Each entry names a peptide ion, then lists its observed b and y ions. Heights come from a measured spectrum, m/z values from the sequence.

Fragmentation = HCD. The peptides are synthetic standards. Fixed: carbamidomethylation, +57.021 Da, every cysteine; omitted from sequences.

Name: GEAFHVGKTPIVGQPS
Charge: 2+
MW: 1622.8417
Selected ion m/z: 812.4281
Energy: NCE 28
|| m/z || Int. || annotation ||
|| 106.050 || 20 || y(1) ||
|| 187.071 || 30 || b(2) ||
|| 203.103 || 1000 || y(2) ||
|| 258.108 || 70 || b(3) ||
|| 331.161 || 10 || y(3) ||
|| 388.183 || 10 || y(4) ||
|| 405.177 || 10 || b(4) ||
|| 487.251 || 30 || y(5) ||
|| 512.764 || 20 || b(10)++ ||
|| 542.236 || 140 || b(5) ||
|| 569.306 || 60 || b(11)++ ||
|| 610.343 || 70 || y(12)++ ||
|| 618.840 || 100 || b(12)++ ||
|| 641.304 || 240 || b(6) ||
|| 647.351 || 30 || b(13)++ ||
|| 697.388 || 150 || y(7) ||
|| 698.326 || 30 || b(7) ||
|| 711.380 || 400 || b(14)++ ||
|| 719.396 || 10 || y(14)++ ||
|| 759.907 || 30 || b(15)++ ||
|| 826.421 || 60 || b(8) ||
|| 927.468 || 80 || b(9) ||
|| 983.552 || 100 || y(10) ||
|| 1082.620 || 60 || y(11) ||
|| 1137.605 || 90 || b(11) ||
|| 1219.679 || 20 || y(12) ||
|| 1236.674 || 140 || b(12) ||
|| 1293.695 || 50 || b(13) ||
|| 1421.754 || 240 || b(14) ||
$$$$

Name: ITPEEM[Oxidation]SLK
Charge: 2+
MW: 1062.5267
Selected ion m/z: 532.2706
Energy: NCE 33
|| m/z || Int. || annotation ||
|| 147.113 || 50 || y(1) ||
|| 215.139 || 190 || b(2) ||
|| 347.229 || 20 || y(3) ||
|| 425.205 || 1000 || y(7)++ ||
|| 475.729 || 60 || y(8)++ ||
|| 494.264 || 20 || y(4) ||
|| 623.307 || 90 || y(5) ||
|| 752.349 || 120 || y(6) ||
|| 849.402 || 400 || y(7) ||
|| 950.450 || 20 || y(8) ||
$$$$

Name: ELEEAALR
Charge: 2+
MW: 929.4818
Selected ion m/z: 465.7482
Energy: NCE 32
|| m/z || Int. || annotation ||
|| 175.119 || 360 || y(1) ||
|| 215.642 || 30 || y(4)++ ||
|| 243.134 || 170 || b(2) ||
|| 288.203 || 320 || y(2) ||
|| 359.240 || 510 || y(3) ||
|| 372.177 || 20 || b(3) ||
|| 430.277 || 930 || y(4) ||
|| 559.320 || 890 || y(5) ||
|| 688.362 || 1000 || y(6) ||
|| 801.446 || 40 || y(7) ||
$$$$

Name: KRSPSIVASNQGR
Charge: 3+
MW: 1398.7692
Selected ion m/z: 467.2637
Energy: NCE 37
|| m/z || Int. || annotation ||
|| 175.119 || 70 || y(1) ||
|| 232.140 || 60 || y(2) ||
|| 278.664 || 40 || b(5)++ ||
|| 285.203 || 30 || b(2) ||
|| 335.206 || 70 || b(6)++ ||
|| 360.199 || 80 || y(3) ||
|| 372.235 || 20 || b(3) ||
|| 384.740 || 10 || b(7)++ ||
|| 474.242 || 160 || y(4) ||
|| 556.320 || 130 || b(5) ||
|| 561.274 || 600 || y(5) ||
|| 632.311 || 1000 || y(6) ||
|| 669.404 || 290 || b(6) ||
|| 731.379 || 310 || y(7) ||
|| 768.473 || 40 || b(7) ||
|| 839.510 || 10 || b(8) ||
|| 844.464 || 20 || y(8) ||
$$$$

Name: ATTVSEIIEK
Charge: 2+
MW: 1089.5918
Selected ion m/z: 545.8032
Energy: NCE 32
|| m/z || Int. || annotation ||
|| 147.113 || 140 || y(1) ||
|| 173.092 || 330 || b(2) ||
|| 274.140 || 50 || b(3) ||
|| 276.155 || 210 || y(2) ||
|| 373.208 || 10 || b(4) ||
|| 389.239 || 250 || y(3) ||
|| 409.237 || 20 || y(7)++ ||
|| 459.761 || 10 || y(8)++ ||
|| 502.324 || 150 || y(4) ||
|| 631.366 || 100 || y(5) ||
|| 718.398 || 1000 || y(6) ||
|| 817.467 || 350 || y(7) ||
|| 918.514 || 420 || y(8) ||
|| 1019.562 || 20 || y(9) ||
$$$$

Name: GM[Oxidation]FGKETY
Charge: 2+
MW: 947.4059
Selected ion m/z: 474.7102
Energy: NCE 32
|| m/z || Int. || annotation ||
|| 182.081 || 1000 || y(1) ||
|| 205.064 || 960 || b(2) ||
|| 283.129 || 270 || y(2) ||
|| 352.133 || 70 || b(3) ||
|| 372.682 || 20 || y(6)++ ||
|| 409.154 || 50 || b(4) ||
|| 412.171 || 40 || y(3) ||
|| 540.266 || 200 || y(4) ||
|| 597.288 || 610 || y(5) ||
|| 666.292 || 110 || b(6) ||
|| 744.356 || 760 || y(6) ||
|| 767.339 || 100 || b(7) ||
$$$$

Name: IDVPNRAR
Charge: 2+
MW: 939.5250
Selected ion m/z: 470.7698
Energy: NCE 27
|| m/z || Int. || annotation ||
|| 175.119 || 68 || y(1) ||
|| 229.118 || 82 || b(2) ||
|| 307.180 || 55 || y(5)++ ||
|| 356.714 || 1000 || y(6)++ ||
|| 414.228 || 27 || y(7)++ ||
|| 613.353 || 41 || y(5) ||
|| 695.383 || 27 || b(6) ||
|| 766.421 || 27 || b(7) ||
$$$$

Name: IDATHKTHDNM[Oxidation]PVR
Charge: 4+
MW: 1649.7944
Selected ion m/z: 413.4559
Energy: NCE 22
|| m/z || Int. || annotation ||
|| 229.118 || 30 || b(2) ||
|| 371.240 || 80 || y(3) ||
|| 378.516 || 20 || b(10)+++ ||
|| 417.540 || 20 || y(10)+++ ||
|| 427.528 || 20 || b(11)+++ ||
|| 451.223 || 40 || y(11)+++ ||
|| 474.902 || 200 || y(12)+++ ||
|| 493.230 || 10 || y(8)++ ||
|| 513.244 || 1000 || y(13)+++ ||
|| 518.276 || 10 || y(4) ||
|| 557.277 || 20 || y(9)++ ||
|| 567.270 || 20 || b(10)++ ||
|| 625.807 || 20 || y(10)++ ||
|| 632.318 || 10 || y(5) ||
|| 676.330 || 20 || y(11)++ ||
$$$$